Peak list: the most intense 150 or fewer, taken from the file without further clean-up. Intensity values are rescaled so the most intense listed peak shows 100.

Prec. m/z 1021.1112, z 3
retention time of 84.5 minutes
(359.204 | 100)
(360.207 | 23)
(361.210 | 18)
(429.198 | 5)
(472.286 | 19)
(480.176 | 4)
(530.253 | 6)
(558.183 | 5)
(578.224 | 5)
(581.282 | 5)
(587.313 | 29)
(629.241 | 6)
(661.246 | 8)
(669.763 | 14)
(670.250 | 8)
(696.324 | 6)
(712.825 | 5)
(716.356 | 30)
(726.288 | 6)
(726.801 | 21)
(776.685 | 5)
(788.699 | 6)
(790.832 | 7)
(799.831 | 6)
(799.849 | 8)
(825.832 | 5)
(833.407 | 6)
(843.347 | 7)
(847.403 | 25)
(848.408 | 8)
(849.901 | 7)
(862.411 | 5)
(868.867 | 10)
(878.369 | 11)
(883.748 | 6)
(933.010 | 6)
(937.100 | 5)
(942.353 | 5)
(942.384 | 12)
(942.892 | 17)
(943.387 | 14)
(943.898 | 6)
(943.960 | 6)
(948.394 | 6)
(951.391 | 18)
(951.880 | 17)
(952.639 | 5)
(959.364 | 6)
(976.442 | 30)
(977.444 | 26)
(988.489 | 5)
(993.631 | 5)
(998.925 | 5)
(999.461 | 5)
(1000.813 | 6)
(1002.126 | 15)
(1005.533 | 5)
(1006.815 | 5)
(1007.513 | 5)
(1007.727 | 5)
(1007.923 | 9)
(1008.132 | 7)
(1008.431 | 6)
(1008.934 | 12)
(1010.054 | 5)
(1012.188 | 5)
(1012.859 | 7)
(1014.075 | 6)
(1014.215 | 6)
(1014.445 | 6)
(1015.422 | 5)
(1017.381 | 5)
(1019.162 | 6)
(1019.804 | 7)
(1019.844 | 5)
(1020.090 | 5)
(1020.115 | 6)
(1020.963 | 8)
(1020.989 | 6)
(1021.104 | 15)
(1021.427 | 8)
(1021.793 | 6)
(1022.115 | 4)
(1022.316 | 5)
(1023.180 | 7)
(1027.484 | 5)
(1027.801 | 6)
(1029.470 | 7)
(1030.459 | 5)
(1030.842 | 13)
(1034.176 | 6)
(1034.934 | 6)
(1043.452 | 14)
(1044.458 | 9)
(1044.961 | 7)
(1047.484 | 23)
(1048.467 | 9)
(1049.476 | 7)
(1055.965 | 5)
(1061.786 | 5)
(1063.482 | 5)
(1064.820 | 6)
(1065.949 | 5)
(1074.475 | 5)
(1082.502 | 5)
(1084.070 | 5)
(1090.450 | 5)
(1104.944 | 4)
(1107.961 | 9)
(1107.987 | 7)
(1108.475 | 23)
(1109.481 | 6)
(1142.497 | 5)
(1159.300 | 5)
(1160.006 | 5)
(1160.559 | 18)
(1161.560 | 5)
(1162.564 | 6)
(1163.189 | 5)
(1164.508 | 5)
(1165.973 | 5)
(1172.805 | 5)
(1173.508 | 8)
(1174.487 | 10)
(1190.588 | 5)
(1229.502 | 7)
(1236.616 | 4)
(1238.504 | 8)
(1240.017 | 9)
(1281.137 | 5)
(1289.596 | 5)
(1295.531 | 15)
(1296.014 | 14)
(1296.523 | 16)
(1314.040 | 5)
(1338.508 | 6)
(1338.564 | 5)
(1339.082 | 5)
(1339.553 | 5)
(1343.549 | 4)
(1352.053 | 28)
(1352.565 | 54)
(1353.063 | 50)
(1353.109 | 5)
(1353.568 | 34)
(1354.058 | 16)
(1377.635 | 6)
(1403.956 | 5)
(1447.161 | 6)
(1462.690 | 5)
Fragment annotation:
359.204	y3 +PSR
472.286	y4 +I
587.313	y5 +D
716.356	y6 +E
847.403	y7 +M
976.442	y8 +E
1047.484	y9 +A
1160.559	y10 +I
1289.596	y11 +E
862.411	y15++
943.960	y16++ +Y
629.241	b6
959.364	b9 +SNE
1338.508	b12 +SEY
669.763	b12++
726.288	b13++ +I
799.831	b14++ +F
843.347	b15++ +S
951.391	b17++ +SE
1007.923	b18++ +I
1043.452	b19++ +A
1107.961	b20++ +E
1173.508	b21++ +M
1295.531	b23++ +ED
1352.053	b24++ +I
1030.459	y9-NH3
999.461	y17-H2O++
1107.987	y19-NH3++
1164.508	y20-H2O++
942.353	b9-NH3
661.246	b12-NH3++
790.832	b14-H2O++
878.369	b16-NH3++
942.384	b17-H2O++
942.892	b17-NH3++
998.925	b18-H2O++
1034.934	b19-NH3++
1229.502	b22-NH3++
1343.549	b24-NH3++
1015.422	p-NH3+++
1021.104	p+++
360.207	y3 M+1
848.408	y7 M+1
943.387	b17-NH3++ M+1
977.444	y8 M+1
1008.431	b18++ M+1
1008.934	b18++ M+2
1161.560	y10 M+1
1162.564	y10 M+2
1352.565	b24++ M+1
1353.063	b24++ M+2
1353.568	b24++ M+3
Potential peptides:
1) TDSTHSSNESEYIFSSEIAEMEDIPSR | 0.99
Modifications: none
Precursor error: -0.8 ppm
Share of listed intensity explained: 55%
Backbone bonds with an ion: 16 of 26
Protein's organism: Homo sapiens

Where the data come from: Derived from Homo sapiens. Enzyme: trypsin. Mass spectrometer used: timsTOF Pro.